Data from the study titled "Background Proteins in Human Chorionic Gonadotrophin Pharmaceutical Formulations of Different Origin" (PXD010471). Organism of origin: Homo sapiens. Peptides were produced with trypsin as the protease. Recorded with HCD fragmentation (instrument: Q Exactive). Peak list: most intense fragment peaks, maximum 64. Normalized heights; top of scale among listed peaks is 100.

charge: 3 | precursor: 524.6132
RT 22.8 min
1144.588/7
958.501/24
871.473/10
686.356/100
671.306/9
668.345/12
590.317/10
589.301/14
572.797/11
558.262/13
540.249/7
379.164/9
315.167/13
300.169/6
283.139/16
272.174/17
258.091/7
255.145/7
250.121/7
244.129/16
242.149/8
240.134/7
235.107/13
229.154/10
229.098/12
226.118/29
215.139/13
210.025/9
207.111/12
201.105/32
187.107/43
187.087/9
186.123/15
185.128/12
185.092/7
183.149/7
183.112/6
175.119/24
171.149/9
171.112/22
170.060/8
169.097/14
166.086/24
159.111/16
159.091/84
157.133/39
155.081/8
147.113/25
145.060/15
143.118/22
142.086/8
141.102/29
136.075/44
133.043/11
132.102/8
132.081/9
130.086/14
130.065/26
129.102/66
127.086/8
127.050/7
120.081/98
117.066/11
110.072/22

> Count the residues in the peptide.
15 residues long.

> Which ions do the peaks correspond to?
a2 (117.07) | b2-18 (127.05) | y1-18 (129.10) | y1-17 (130.09) | b2 (145.06) | y1 (147.11) | immonium W (159.09) | b3-18 (226.12) | b3 (244.13) | b4 (315.17) | y3 (379.16) | internal PPICE (540.25) | y10(2+) (572.80) | y5 (589.30) | y6-18 (668.35) | y6 (686.36) | y8 (871.47) | y9 (958.50) | y10 (1144.59)

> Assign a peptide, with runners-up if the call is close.
GSVAIWSGKPPICEK
Match confidence: secure

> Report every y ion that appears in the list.
y1, y3, y5, y6, y8, y9 and y10.